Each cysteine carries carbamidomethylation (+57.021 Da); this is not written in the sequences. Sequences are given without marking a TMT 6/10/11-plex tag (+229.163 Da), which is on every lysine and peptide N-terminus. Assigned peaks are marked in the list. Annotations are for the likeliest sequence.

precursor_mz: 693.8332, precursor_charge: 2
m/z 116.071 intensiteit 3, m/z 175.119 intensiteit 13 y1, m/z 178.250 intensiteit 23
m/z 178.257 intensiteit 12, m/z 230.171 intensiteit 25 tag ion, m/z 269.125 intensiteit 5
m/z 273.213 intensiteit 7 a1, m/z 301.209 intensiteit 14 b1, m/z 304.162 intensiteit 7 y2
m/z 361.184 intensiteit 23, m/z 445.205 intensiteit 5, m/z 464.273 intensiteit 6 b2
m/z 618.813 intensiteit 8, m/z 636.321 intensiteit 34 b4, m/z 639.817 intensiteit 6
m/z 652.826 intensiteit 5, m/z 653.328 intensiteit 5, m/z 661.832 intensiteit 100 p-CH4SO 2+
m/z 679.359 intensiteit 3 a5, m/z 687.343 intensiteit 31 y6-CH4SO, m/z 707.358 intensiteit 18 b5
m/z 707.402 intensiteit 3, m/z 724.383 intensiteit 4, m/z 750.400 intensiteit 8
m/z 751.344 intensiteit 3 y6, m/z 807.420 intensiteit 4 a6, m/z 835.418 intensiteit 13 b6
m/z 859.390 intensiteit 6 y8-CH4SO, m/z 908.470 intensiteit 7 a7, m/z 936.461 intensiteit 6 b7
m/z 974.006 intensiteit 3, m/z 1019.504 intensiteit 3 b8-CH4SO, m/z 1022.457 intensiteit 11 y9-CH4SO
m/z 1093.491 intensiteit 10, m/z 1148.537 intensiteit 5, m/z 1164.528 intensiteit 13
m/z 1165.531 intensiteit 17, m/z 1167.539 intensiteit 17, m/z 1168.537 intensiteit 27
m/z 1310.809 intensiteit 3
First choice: AYGDAQTM[Oxidation]ER (0.99)
Mods: oxidation on M8
Chemical formula: C54[13C]4H92N15[15N]O21S
Monoisotopic mass: 1385.6448 Da
Precursor mass error: +5.1 ppm
Matched intensity: 60%
Protein's organism: Desulfitobacterium hafniense
Cleavage: one end was not made by the enzyme
Stretches of unproven order: G3-D4

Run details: Species: Desulfitobacterium hafniense DCB-2. Conditions of this sample: strain: DCB-2; material: cells; extract: OFF-Gel peptide fraction; fraction: 01. The digestion used trypsin. Spectra from Orbitrap Fusion Lumos, fragmentation method HCD.